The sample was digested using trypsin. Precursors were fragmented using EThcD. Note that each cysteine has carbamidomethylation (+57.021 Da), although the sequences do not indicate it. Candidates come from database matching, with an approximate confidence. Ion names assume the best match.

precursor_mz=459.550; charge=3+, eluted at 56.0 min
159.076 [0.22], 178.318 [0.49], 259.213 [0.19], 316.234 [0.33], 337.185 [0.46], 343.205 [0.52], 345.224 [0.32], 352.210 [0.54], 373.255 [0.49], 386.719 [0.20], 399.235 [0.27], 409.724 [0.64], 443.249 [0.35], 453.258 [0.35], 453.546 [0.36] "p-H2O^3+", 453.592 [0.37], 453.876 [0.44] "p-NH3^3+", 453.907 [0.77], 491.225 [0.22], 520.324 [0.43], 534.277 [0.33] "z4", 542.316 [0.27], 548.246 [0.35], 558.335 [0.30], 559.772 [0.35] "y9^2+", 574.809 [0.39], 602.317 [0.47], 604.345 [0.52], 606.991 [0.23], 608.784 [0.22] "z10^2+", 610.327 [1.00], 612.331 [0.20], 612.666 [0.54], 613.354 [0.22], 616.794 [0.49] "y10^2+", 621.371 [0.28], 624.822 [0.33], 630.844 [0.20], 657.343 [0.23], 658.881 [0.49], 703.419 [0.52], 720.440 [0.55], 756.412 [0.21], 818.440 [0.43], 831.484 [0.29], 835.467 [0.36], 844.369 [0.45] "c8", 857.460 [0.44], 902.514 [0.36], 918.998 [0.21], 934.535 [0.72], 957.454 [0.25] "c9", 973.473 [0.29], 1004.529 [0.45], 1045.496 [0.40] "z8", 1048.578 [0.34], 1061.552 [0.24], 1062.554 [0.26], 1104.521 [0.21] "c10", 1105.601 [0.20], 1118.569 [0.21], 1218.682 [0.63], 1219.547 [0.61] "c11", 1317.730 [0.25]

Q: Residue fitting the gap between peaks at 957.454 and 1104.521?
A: Observed difference: 147.067. Matching residue: phenylalanine (F). Residue mass: 147.068.

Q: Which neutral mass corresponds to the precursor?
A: The expression (m/z − 1.00728) × 3 evaluates to 1375.628 Da.

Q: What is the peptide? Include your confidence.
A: SGNGSTWHLFDR (99%)